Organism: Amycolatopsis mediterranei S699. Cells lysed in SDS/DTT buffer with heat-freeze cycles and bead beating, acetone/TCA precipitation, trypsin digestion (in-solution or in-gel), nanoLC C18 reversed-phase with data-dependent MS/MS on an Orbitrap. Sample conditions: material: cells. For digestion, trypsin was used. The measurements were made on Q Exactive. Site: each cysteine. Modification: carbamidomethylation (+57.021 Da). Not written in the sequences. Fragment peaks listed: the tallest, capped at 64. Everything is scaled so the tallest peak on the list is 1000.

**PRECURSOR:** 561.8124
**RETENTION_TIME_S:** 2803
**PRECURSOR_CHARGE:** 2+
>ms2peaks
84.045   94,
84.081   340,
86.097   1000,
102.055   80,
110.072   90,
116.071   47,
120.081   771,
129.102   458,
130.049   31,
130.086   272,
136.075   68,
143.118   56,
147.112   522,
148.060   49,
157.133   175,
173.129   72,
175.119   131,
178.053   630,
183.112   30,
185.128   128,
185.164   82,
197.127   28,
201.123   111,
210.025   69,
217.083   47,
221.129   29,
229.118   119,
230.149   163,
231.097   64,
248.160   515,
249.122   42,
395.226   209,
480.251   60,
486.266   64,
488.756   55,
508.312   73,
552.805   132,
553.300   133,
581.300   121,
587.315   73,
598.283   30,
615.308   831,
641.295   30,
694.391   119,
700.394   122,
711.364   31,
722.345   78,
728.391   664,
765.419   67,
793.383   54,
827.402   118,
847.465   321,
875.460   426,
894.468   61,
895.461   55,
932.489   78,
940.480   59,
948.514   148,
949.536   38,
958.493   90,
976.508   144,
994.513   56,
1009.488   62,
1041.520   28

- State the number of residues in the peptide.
  9 residues.

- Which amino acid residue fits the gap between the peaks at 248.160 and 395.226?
  With a residue mass of 147.068, phenylalanine (F) matches the gap of 147.066.

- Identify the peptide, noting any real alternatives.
  RESLEIFTK (0.99)

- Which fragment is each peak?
  84.045 = immonium E-H2O, 84.081 = immonium K-NH3, 86.097 = immonium L/I, 102.055 = immonium E, 120.081 = immonium F, 129.102 = y1-H2O, 130.086 = y1-NH3, 147.112 = y1, 173.129 = internal SL-CO, 183.112 = internal SL-H2O, 201.123 = internal SL, 217.083 = internal ES, 221.129 = internal FT-CO, 230.149 = y2-H2O, 248.160 = y2, 249.122 = internal FT, 395.226 = y3, 486.266 = b4, 488.756 = b8++, 508.312 = y4, 552.805 = precursor-H2O++, 553.300 = precursor-NH3++, 587.315 = a5, 598.283 = b5-NH3, 615.308 = b5, 700.394 = a6, 711.364 = b6-NH3, 728.391 = b6, 847.465 = a7, 875.460 = b7, 948.514 = a8, 958.493 = b8-H2O, 976.508 = b8
Probable co-eluting peptide: LDEALTFASR (2+, m/z 561.79): 175.119 = y1, 229.118 = b2, 581.300 = y5, 694.391 = y6, 765.419 = y7, 894.468 = y8, 1009.488 = y9